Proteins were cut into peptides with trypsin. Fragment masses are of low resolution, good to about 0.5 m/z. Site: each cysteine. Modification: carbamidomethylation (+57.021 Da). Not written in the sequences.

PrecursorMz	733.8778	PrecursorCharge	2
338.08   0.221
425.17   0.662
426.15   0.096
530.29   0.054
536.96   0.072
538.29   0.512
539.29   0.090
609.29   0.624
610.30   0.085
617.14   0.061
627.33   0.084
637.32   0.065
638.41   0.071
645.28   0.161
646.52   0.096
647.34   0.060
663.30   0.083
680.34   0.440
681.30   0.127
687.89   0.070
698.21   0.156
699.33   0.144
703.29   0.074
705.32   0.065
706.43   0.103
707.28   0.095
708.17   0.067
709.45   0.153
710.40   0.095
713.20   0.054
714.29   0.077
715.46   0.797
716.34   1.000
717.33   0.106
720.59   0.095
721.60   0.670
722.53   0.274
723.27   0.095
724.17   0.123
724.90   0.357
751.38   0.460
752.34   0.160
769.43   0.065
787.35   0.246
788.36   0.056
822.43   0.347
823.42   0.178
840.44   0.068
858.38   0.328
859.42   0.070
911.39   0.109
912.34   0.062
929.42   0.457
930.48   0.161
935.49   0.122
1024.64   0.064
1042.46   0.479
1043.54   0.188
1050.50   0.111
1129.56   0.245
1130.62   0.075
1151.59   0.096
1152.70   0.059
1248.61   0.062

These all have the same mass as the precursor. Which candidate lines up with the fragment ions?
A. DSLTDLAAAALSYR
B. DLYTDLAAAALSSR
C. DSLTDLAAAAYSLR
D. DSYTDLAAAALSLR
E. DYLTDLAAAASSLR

DSLTDLAAAALSYR, choice A. Per candidate, the matched b and y ions number 17 for A, 4 for B, 13 for C, 0 for D and 4 for E.

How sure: 0.99
Annotation:
  338.08 y2
  425.17 y3
  426.15 y3 isotope
  538.29 y4
  539.29 y4 isotope
  609.29 y5
  610.30 y5 isotope
  617.14 a6
  627.33 b6-H2O
  645.28 b6
  663.30 y6-NH3
  680.34 y6
  681.30 y6 isotope
  698.21 b7-H2O
  716.34 b7
  717.33 b7 isotope
  724.90 parent-H2O 2+
  751.38 y7
  752.34 y7 isotope
  769.43 b8-H2O
  787.35 b8
  788.36 b8 isotope
  822.43 y8
  823.42 y8 isotope
  840.44 b9-H2O
  858.38 b9
  859.42 b9 isotope
  911.39 b10-H2O
  912.34 b10-H2O isotope
  929.42 b10
  930.48 b10 isotope
  935.49 y9
  1024.64 b11-H2O
  1042.46 b11
  1043.54 b11 isotope
  1050.50 y10
  1129.56 b12
  1130.62 b12 isotope
  1151.59 y11
  1152.70 y11 isotope